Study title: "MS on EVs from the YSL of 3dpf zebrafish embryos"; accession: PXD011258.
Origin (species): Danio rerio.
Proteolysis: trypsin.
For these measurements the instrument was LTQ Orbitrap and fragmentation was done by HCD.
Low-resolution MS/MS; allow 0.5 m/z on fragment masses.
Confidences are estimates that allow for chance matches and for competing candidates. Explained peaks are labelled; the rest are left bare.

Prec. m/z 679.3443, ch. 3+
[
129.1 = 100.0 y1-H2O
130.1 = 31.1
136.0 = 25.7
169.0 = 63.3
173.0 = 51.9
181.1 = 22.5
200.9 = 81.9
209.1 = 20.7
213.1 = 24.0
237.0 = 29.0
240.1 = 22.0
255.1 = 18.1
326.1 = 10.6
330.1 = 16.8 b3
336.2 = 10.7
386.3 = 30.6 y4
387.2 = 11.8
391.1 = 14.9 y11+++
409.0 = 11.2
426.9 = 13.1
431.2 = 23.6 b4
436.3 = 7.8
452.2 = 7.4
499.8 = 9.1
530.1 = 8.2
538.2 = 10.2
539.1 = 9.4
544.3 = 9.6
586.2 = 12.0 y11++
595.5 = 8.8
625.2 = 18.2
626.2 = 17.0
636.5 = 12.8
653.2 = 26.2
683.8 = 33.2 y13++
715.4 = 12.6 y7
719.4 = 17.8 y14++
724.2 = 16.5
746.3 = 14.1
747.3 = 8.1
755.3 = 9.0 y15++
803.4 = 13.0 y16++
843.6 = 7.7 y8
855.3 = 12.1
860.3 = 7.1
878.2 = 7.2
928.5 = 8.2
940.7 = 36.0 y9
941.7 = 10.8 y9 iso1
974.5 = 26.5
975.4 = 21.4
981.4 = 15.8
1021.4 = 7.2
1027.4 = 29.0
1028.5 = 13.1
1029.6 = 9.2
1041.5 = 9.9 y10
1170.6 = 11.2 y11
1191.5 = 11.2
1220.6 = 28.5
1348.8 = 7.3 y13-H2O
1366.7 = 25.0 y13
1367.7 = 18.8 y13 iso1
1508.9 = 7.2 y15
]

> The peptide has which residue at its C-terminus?
Lysine, symbol K.

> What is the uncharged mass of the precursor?
The calculation (m/z − 1.00728) × 3 returns 2035.011 Da.

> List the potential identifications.
AEETPAAPVETPKAEEPAAK 99%

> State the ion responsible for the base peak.
Assignment for m/z 129.1: y1-H2O, i.e. the last residue (K), charge 1+ after loss of water.